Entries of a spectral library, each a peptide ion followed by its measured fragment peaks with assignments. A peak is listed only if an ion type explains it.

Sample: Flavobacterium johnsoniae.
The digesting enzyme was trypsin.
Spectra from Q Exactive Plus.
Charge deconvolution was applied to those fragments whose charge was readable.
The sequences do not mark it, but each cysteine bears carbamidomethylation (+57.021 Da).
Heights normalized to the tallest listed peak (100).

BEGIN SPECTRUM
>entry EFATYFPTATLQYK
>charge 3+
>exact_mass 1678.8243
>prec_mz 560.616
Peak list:
120.08, 100 <immonium F>
129.10, 24 <y1-H2O>
130.09, 12 <y1-NH3>
136.08, 42 <immonium Y>
145.10, 7 <internal AT-CO>
147.11, 25 <y1>
155.08, 4 <internal AT-H2O>
171.11, 8 <internal PT-CO>
173.09, 7 <internal AT>
181.10, 6 <internal PT-H2O>
187.14, 42 <internal TL-CO>
197.13, 3 <internal TL-H2O>
199.11, 5 <internal PT>
215.14, 13 <internal TL>
237.12, 15 <internal TY-CO>
242.15, 3 <internal LQ>
247.11, 5 <internal TY-H2O>
249.12, 19 <a2>
259.11, 6 <b2-H2O>
265.12, 10 <internal TY>
277.12, 9 <b2>
310.18, 15 <y2>
320.16, 3 <a3>
330.15, 5 <b3-H2O>
403.72, 6 <y7-H2O++>
414.24, 5 <internal ATLQ>
420.22, 5 <y3-H2O>
421.21, 5 <y3-NH3>
431.19, 13 <b4-H2O>
438.23, 8 <y3>
551.32, 8 <y4>
594.26, 4 <b5-H2O>
652.36, 20 <y5>
723.40, 28 <y6>
806.43, 6 <y7-H2O>
824.45, 25 <y7>
903.49, 49 <y8-H2O>
921.51, 48 <y8>
END SPECTRUM
Confidence: high

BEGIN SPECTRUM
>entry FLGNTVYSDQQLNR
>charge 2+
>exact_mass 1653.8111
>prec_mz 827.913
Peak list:
120.08, 23 <immonium F>
136.08, 4 <immonium Y>
172.07, 4 <internal GN>
233.17, 26 <a2>
255.11, 8 <internal GNT-H2O>
261.16, 13 <b2>
273.12, 8 <internal GNT>
289.16, 5 <y2>
530.30, 4 <y4>
658.36, 23 <y5>
773.39, 5 <y6>
860.42, 39 <y7>
1023.49, 100 <y8>
1122.56, 31 <y9>
1223.60, 19 <y10>
1377.63, 6 <y12-NH3>
1394.67, 29 <y12>
END SPECTRUM
Confidence: high

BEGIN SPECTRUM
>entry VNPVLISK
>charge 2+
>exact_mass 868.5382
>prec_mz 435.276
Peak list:
70.07, 28 <immonium P>
72.08, 91 <immonium V>
84.08, 25 <immonium K-NH3>
86.10, 100 <immonium L/I>
87.06, 7 <immonium N>
129.10, 80 <y1-H2O>
130.09, 9 <y1-NH3>
147.11, 15 <y1>
186.12, 11 <a2>
197.09, 19 <b2-NH3>
214.12, 22 <b2>
234.15, 19 <y2>
310.21, 33 <internal PVL>
347.23, 17 <y3>
423.30, 7 <internal PVLI>
460.31, 17 <y4>
559.38, 6 <y5>
656.43, 94 <y6>
END SPECTRUM
Confidence: high

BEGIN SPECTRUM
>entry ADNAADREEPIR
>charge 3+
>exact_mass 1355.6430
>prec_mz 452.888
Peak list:
70.07, 21 <immonium P>
84.05, 6 <immonium E-H2O>
86.10, 100 <immonium L/I>
87.06, 20 <immonium N>
88.04, 4 <immonium D>
102.06, 6 <immonium E>
158.09, 10 <y1-NH3>
159.08, 8 <a2>
175.12, 29 <y1>
187.07, 9 <b2>
385.25, 9 <y3>
400.23, 16 <y6++>
457.74, 10 <y7++>
985.50, 16 <y8>
1056.55, 17 <y9>
1153.56, 15 <y10-NH3>
1170.59, 56 <y10>
1268.58, 19 <y11-NH3>
1285.61, 22 <y11>
END SPECTRUM
Confidence: high

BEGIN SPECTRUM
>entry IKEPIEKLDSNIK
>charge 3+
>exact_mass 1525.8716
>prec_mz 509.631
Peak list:
129.10, 100 <y1-H2O>
130.09, 12 <y1-NH3>
147.11, 21 <y1>
242.19, 9 <b2>
576.30, 12 <y5>
689.38, 6 <y6>
707.39, 6 <y12++>
946.51, 6 <y8>
1156.66, 40 <y10>
1267.69, 42 <b11>
END SPECTRUM
Confidence: high